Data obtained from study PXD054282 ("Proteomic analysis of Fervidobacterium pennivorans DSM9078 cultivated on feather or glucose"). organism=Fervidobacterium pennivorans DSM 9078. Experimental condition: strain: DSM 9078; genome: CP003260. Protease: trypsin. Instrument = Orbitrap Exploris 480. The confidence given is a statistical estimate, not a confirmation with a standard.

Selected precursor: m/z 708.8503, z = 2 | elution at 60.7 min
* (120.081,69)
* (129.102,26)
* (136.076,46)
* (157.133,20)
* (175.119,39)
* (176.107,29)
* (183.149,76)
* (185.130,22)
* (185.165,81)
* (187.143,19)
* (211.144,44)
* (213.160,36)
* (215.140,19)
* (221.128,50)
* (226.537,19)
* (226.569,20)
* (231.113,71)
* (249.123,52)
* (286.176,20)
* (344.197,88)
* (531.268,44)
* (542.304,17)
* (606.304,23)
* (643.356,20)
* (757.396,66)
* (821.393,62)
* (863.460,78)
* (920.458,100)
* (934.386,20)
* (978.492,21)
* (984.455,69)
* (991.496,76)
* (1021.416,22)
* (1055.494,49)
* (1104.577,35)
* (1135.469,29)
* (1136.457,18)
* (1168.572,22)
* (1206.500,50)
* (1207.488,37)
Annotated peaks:
y1: 175.119
y5: 606.304
y7: 821.393
y8: 984.455
y9: 1055.494
y10: 1168.572
b2: 249.123
y4-H2O: 531.268
y5-CH4SO: 542.304
y6-CH4SO: 643.356
y7-CH4SO: 757.396
y8-CH4SO: 920.458
y9-CH4SO: 991.496
y10-CH4SO: 1104.577
b2-H2O: 231.113
b3-H2O: 344.197
a2: 221.128
TLA internal: 286.176
F immonium: 120.081
Y immonium: 136.076
What it could be:
1) FTLAYNTGNLM(+15.99)R (50%)
2) FTIAYNTGNLM(+15.99)R (50%)
I/L variants: identical fragment masses.
Precursor neutral mass: 1415.686 Da